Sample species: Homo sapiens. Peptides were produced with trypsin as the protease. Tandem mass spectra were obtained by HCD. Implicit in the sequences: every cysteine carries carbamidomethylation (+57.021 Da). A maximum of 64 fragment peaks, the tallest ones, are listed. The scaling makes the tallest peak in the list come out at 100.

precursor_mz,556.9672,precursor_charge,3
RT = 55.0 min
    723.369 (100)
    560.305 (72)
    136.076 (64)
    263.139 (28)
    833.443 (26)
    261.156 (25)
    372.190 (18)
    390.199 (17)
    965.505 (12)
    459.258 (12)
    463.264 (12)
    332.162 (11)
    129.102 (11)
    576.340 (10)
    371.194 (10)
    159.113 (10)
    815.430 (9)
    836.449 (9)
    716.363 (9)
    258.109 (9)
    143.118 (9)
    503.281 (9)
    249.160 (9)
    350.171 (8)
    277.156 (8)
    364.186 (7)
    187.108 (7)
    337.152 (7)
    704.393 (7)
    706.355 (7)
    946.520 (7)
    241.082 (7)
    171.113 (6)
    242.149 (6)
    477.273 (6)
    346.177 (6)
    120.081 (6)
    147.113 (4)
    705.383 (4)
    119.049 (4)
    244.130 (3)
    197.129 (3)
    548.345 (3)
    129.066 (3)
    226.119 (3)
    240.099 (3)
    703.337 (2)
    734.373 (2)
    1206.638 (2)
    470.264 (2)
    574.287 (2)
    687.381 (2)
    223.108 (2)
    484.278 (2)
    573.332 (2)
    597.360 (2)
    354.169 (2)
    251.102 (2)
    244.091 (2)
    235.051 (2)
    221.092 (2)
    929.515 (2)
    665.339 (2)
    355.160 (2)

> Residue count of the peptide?
Residues: 14.

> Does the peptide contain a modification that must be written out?
No modification to report.

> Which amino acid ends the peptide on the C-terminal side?
Lysine, i.e. K.

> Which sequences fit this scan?
1) VSYLLQEIYGIENK 0.99

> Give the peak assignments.
- y6, 723.369
- y5, 560.305
- imm. Y, 136.076
- b7, 833.443
- y2, 261.156
- y3-18, 372.190
- y3, 390.199
- b3-18, 332.162
- y1-18, 129.102
- b5, 576.340
- internal-LQE, 371.194
- a2, 159.113
- b7-18, 815.430
- y7, 836.449
- internal-QE, 258.109
- internal-GI-28, 143.118
- y4, 503.281
- internal-YL-28, 249.160
- b3, 350.171
- internal-YL, 277.156
- internal-SYL, 364.186
- b2, 187.108
- b6, 704.393
- b8, 946.520
- internal-GI, 171.113
- internal-LQ, 242.149
- internal-SYLL, 477.273
- internal-SYL-18, 346.177
- y1, 147.113
- y2-17, 244.130
- a5, 548.345
- internal-QE-18, 240.099
- y10, 1206.638
- internal-SY-28, 223.108
- internal-LLQE, 484.278
- internal-SY, 251.102
- internal-EN, 244.091
- internal-YG, 221.092

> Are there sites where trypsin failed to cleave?
The peptide contains none.

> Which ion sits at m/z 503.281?
Identity of m/z 503.281: y4 - the last 4 residues (IENK), charge 1+.

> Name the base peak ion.
m/z 723.369 is assigned as y6, that is, the last 6 residues (YGIENK), charge 1+.